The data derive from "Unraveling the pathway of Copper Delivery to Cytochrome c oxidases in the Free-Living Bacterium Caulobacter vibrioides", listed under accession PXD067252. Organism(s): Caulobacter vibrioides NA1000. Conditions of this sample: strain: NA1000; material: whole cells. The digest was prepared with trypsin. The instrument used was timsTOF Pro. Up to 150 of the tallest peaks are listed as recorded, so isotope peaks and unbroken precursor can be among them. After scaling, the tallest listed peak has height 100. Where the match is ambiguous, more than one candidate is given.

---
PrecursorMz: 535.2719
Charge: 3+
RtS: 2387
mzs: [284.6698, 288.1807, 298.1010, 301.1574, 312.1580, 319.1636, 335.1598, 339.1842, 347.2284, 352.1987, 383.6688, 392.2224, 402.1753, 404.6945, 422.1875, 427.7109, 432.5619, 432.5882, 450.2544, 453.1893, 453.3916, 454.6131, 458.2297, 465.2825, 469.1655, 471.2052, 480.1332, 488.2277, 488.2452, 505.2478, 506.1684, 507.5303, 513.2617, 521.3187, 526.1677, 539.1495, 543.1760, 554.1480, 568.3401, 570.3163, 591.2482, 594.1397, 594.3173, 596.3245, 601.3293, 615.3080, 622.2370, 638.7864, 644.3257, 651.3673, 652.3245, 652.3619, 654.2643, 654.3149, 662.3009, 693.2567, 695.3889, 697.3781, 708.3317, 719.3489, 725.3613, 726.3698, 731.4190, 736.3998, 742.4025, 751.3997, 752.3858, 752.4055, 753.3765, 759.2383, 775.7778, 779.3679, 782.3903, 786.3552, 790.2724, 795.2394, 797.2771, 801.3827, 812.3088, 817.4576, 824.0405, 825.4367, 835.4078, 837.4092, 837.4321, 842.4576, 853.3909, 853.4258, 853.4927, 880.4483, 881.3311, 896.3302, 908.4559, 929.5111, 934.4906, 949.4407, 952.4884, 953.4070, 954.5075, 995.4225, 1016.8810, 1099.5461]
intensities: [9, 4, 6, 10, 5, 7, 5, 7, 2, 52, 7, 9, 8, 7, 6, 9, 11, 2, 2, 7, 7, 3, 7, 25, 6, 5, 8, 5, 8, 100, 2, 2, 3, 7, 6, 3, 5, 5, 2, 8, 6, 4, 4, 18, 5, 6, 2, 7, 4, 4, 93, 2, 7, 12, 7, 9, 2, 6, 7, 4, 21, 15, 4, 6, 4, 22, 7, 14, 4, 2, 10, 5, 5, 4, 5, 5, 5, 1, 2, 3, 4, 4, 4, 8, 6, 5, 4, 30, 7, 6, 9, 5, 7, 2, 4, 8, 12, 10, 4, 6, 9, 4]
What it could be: {"THLLMEQVFWSGR": "99%"}
Chemical formula: C73H110N20O19S; Monoisotopic mass: 1602.7977 Da; Precursor mass error: -2.4 ppm; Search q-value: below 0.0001; Protein: TetR-family transcriptional regulator (CCNA_03296, A0A0H3CCR9); Position in protein: 166-178; Species: Caulobacter vibrioides; Order not shown by the fragments: T1-L3, W10-R13
Annotation: y(4)+ 505.2478; y(5)+ 652.3245; y(6)+ 751.3997; b(3)+ 352.1987; b(4)+ 465.2825; b(5)+ 596.3245; b(6)+ 725.3613; b(7)+ 853.4258; b(8)+ 952.4884; b(9)+ 1099.5461; y(3)-H2O+ 301.1574; y(4)-NH3+ 488.2277; b(7)-H2O+ 835.4078; b(8)-H2O+ 934.4906; b(6)+ isotope 726.3698; y(6)+ isotope 752.4055